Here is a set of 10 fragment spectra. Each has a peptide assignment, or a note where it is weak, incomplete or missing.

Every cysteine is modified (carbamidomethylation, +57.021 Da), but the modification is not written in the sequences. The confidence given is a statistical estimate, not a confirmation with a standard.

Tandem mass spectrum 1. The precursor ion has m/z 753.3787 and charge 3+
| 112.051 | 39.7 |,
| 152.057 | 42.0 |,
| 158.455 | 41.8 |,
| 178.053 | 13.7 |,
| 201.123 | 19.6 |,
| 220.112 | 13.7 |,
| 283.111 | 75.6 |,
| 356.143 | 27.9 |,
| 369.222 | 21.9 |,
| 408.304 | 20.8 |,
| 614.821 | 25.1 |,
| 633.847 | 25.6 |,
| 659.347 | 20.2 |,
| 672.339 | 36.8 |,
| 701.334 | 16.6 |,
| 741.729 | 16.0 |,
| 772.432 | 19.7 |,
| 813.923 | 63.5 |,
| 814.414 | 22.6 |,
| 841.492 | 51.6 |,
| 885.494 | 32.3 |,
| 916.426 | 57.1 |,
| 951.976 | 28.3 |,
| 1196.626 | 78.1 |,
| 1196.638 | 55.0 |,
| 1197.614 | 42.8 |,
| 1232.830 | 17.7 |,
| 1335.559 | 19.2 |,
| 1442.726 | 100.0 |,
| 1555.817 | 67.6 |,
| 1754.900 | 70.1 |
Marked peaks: 614.821: y11^2 | 672.339: y12^2 | 1442.726: y13 | 1555.817: y14 | 813.923: y15^2 | 1754.900: y16
Candidate peptides:
1) GADLM[Oxidation]QALVDSELQPSRGQAR | fairly high
Bond coverage: 6 of 20
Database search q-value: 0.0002
Protein: Tyrosine--tRNA ligase (tyrS, P0AGK0)
Observed mass: 2257.114 Da
Residues the ladder does not order: G1-M5, S11-R21

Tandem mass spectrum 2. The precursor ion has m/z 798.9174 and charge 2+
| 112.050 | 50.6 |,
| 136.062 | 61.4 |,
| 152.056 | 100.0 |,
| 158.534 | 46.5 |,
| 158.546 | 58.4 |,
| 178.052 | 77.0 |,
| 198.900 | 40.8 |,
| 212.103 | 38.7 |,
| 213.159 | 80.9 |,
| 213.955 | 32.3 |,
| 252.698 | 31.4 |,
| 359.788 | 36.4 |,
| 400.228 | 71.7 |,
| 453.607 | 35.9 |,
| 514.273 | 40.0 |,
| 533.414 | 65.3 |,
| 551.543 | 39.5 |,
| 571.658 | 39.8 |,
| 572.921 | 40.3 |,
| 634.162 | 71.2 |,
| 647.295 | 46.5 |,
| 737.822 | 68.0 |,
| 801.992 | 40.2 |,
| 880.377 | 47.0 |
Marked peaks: 400.228: y3 | 514.273: y4 | 213.159: b2
Candidate peptides:
1) IVLNNCQLQNPQR | fairly high
Bond coverage: 3 of 12
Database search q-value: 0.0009
Protein: Membrane-bound lysozyme inhibitor of C-type lysozyme (mliC, P28224)
Observed mass: 1595.820 Da
Residues the ladder does not order: I1-V2, L3-Q9, P11-R13

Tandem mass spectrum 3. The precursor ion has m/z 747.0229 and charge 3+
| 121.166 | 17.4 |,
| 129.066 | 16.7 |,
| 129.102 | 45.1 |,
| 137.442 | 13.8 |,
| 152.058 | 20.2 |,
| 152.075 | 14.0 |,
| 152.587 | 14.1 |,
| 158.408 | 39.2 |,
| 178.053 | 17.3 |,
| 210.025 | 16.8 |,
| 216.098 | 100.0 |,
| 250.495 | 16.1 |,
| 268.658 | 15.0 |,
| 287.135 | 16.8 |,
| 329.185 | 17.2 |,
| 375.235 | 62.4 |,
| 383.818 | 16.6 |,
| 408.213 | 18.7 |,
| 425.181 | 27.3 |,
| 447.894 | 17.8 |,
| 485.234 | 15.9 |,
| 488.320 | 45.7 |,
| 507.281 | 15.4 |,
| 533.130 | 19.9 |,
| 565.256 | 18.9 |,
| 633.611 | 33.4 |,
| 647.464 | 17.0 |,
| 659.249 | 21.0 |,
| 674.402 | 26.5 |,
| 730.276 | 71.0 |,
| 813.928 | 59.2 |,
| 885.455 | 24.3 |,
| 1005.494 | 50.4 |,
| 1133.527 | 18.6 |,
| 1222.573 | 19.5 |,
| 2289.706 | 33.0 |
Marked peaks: 375.235: y3 | 488.320: y4 | 674.402: y5 | 1005.494: y8 | 216.098: b2 | 287.135: b3
Candidate peptides:
1) TNADLEKM[Oxidation]VDTSDEWIVTR | fairly high
Bond coverage: 6 of 18
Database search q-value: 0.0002
Protein: Beta-ketoacyl-[acyl-carrier-protein] synthase III (fabH, P0A6R2)
Observed mass: 2238.047 Da
Residues the ladder does not order: T1-N2, D4-T11, S12-E14, V17-R19

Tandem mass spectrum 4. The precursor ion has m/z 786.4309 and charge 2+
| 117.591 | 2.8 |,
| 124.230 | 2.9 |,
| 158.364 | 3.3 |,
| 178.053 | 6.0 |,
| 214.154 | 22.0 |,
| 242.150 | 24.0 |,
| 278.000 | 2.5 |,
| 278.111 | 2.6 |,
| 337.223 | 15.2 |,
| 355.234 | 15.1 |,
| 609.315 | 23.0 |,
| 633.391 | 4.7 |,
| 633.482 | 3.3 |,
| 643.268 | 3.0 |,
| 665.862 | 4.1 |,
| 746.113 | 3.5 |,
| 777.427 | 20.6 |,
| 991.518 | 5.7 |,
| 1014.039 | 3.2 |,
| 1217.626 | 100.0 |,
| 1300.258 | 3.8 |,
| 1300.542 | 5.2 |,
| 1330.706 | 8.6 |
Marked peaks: 991.518: y9 | 1217.626: y11 | 609.315: y11^2 | 1330.706: y12 | 665.862: y12^2 | 242.150: b2 | 355.234: b3 | 337.223: b3-18 | 214.154: a2 | 777.427: parent-18^2
Candidate peptides:
1) QILPEANSQIVGFR | low
Observed mass: 1570.847 Da

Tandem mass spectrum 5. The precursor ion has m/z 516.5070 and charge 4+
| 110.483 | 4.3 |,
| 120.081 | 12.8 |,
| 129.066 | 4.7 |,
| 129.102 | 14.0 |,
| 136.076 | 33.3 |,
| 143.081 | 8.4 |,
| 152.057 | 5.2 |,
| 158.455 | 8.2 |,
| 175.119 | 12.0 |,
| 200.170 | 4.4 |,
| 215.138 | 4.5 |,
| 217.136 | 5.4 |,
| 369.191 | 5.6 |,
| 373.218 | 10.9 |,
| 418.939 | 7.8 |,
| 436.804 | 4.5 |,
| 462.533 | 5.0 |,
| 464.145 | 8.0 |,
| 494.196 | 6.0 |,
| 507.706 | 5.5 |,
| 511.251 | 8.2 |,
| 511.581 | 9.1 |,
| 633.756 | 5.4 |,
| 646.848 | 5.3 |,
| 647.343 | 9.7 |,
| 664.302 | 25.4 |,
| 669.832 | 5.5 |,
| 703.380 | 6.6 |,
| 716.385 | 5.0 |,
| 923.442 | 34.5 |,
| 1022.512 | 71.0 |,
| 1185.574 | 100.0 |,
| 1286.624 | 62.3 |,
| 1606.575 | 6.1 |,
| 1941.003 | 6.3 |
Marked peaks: 175.119: y1 | 369.191: y6^2 | 923.442: y8 | 1022.512: y9 | 1185.574: y10 | 1286.624: y11 | 664.302: b5 | 215.138: int(IT) | 136.076: Y immonium
Candidate peptides:
1) SYREQITYVADRPGHDR | fairly high
Bond coverage: 7 of 16
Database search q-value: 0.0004
Protein: dTDP-glucose 4,6-dehydratase 1 (rfbB, P37759)
Observed mass: 2061.999 Da
Residues the ladder does not order: S1-Q5, A10-D11, R12-D16

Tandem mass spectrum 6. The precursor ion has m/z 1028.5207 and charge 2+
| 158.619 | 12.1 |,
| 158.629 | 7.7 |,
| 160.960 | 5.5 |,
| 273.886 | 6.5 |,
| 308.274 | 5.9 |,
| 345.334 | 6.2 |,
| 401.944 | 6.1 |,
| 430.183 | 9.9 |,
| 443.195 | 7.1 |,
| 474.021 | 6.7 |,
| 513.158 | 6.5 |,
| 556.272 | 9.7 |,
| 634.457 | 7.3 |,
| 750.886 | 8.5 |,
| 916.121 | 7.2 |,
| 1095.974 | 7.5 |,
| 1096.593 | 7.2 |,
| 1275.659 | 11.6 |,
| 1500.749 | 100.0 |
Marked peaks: 1275.659: y12 | 1500.749: y15 | 750.886: y15^2 | 443.195: b4 | 556.272: b5
Candidate peptides:
1) QANELPGAPSQEEAVIAFGK | low
Observed mass: 2055.027 Da

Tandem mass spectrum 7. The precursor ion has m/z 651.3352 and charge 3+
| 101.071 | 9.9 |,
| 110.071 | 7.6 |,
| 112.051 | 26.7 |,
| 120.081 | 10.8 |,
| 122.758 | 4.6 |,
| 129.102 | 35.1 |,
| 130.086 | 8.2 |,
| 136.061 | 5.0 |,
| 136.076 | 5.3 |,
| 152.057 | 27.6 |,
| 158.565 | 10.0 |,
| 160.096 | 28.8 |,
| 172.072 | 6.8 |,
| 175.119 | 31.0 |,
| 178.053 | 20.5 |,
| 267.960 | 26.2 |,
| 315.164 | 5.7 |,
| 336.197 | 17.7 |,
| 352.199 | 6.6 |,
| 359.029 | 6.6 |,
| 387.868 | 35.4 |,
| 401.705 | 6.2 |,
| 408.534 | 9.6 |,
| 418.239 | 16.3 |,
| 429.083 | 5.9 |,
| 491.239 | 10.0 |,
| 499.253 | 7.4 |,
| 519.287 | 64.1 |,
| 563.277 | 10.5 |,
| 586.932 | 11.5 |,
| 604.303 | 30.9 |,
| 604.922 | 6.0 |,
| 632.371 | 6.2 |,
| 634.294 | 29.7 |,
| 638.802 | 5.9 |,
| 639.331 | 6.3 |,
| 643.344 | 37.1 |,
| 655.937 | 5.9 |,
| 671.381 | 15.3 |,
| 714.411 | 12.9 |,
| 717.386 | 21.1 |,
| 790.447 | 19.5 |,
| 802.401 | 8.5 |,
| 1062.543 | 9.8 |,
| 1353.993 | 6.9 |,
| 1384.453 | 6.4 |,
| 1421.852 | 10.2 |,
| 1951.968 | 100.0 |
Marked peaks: 175.119: y1 | 418.239: y4 | 519.287: y5 | 632.371: y6 | 790.447: y8 | 352.199: b3 | 110.071: H immonium | 120.081: F immonium
Candidate peptides:
1) ITHFVSSMGTTGTITGVSR | fairly high
Bond coverage: 6 of 18
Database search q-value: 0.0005
Protein: Cysteine synthase B (cysM, P16703)
Observed mass: 1950.984 Da
Residues the ladder does not order: I1-H3, F4-T11, G12-T13, G16-S18

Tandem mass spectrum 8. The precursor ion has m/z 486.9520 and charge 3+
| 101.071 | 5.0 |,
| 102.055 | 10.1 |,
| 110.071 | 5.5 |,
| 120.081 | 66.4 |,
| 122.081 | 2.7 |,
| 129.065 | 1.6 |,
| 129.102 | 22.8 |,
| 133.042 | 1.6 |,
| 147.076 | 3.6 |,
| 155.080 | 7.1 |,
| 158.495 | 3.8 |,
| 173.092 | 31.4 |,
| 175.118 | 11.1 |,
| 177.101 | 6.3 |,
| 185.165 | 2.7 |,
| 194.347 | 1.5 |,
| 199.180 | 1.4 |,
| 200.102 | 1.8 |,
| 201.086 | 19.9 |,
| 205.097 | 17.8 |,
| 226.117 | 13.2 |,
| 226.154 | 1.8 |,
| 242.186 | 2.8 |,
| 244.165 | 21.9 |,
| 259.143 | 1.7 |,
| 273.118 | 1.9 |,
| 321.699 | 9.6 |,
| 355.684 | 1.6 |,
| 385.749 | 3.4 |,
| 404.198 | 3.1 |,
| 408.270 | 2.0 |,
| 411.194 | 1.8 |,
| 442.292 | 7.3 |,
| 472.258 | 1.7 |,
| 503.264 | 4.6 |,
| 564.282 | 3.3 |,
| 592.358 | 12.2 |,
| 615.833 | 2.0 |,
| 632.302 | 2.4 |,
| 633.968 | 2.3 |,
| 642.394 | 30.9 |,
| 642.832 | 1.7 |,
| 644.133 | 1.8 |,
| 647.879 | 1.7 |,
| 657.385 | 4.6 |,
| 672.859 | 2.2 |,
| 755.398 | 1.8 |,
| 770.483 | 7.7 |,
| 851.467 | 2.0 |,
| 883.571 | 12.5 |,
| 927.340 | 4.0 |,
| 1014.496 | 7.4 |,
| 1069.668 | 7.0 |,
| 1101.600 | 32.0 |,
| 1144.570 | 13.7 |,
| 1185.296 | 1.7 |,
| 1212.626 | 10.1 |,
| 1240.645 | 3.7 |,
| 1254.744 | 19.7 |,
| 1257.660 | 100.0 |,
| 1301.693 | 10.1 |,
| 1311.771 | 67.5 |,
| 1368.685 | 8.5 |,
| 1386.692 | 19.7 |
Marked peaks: 175.118: y1 | 642.394: y5 | 321.699: y5^2 | 770.483: y6 | 385.749: y6^2 | 883.571: y7 | 442.292: y7^2 | 1069.668: y9 | 592.358: y10^2 | 1254.744: y11 | 1311.771: y12 | 205.097: b2 | 647.879: y12-17^2 | 177.101: a2 | 101.071: int(GA-28) | 129.065: int(GA) | 226.154: int(KP) | 242.186: int(LK) | 273.118: int(ANS) | 102.055: E immonium | 120.081: F immonium
Candidate peptides:
1) FGANSVLKPEIKR | high
Bond coverage: 8 of 12
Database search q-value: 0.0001
Protein: Aerobic glycerol-3-phosphate dehydrogenase (glpD, P13035)
Observed mass: 1457.834 Da
Residues the ladder does not order: S5-V6, P9-K12

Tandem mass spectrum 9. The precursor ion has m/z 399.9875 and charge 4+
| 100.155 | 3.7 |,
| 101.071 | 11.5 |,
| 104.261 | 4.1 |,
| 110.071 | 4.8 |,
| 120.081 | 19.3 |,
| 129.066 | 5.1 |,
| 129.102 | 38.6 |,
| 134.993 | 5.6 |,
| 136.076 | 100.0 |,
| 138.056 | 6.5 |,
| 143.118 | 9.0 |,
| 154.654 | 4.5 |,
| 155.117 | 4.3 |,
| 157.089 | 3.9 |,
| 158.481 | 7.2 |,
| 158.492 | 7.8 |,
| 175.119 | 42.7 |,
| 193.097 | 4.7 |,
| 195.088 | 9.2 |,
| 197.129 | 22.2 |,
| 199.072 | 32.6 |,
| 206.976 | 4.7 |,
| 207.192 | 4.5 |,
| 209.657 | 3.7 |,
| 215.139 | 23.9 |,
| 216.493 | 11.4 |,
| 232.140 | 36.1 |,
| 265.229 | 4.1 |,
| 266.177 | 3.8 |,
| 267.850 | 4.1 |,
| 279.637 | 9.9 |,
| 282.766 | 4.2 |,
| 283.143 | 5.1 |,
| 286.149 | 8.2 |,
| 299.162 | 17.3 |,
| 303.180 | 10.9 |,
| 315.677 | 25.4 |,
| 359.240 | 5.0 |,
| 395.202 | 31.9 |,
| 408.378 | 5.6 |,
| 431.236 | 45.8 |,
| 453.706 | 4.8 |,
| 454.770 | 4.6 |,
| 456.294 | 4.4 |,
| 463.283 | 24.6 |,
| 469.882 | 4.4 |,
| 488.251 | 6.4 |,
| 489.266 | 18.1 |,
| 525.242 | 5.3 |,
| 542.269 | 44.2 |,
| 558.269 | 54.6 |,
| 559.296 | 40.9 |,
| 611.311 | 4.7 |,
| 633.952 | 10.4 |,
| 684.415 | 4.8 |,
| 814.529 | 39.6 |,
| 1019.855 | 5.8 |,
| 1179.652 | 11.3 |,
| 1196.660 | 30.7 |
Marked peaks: 175.119: y1 | 303.180: y2 | 431.236: y3 | 559.296: y4 | 463.283: b8^2 | 286.149: y2-17 | 542.269: y4-17 | 454.770: b8-17^2 | 101.071: Q immonium
Candidate peptides:
1) RKAQLLSQIQQQR | fairly high
Bond coverage: 5 of 12
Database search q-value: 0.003
Protein: Uncharacterized protein YqjK (yqjK, Q47710)
Observed mass: 1595.921 Da
Residues the ladder does not order: R1-Q8

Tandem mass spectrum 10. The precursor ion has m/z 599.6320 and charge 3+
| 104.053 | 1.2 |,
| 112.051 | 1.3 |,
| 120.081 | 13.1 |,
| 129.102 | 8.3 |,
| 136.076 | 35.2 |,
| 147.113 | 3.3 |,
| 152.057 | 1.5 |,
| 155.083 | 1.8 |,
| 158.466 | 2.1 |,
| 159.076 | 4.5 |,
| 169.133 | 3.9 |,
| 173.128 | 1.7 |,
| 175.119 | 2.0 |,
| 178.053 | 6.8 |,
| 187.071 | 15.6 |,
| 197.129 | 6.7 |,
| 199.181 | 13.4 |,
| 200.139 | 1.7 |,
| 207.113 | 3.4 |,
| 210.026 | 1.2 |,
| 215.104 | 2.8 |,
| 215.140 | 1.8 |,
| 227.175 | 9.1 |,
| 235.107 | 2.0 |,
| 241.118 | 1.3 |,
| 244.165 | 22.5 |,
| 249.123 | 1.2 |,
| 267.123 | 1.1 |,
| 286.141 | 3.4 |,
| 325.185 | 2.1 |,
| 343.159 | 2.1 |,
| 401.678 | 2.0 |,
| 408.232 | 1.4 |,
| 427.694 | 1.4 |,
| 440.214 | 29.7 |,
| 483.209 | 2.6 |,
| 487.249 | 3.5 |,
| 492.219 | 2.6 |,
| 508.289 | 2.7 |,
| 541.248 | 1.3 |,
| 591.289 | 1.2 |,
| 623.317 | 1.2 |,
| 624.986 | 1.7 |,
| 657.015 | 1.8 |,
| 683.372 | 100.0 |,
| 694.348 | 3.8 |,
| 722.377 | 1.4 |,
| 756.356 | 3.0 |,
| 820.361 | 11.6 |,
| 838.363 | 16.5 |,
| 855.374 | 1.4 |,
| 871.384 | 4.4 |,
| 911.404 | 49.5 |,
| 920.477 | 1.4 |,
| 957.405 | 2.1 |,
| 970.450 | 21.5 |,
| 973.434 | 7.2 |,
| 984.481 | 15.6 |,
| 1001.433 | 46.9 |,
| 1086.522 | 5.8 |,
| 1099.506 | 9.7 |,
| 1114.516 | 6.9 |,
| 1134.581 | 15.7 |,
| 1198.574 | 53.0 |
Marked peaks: 147.113: y1 | 244.165: y2 | 487.249: y4 | 683.372: y6 | 838.363: b7 | 1001.433: b8 | 1114.516: b9 | 129.102: y1-18 | 820.361: b7-18 | 492.219: b8-18^2 | 973.434: a8 | 1086.522: a9 | 169.133: int(PV-28) | 197.129: int(PV) | 325.185: int(PVQ) | 343.159: int(VQD) | 440.214: int(PVQD) | 136.076: Y immonium
Candidate peptides:
1) DSNRYTTYIPVQDPK | fairly high
Bond coverage: 6 of 14
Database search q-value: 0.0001
Protein: ATP-dependent zinc metalloprotease FtsH (ftsH, Q8X9L0)
Observed mass: 1795.874 Da
Residues the ladder does not order: D1-T7, P10-V11, Q12-D13

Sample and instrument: Sample origin: Escherichia coli. enzyme=trypsin. The data come from Q Exactive Plus. The software merged each recognised isotope cluster into one peak at charge 1.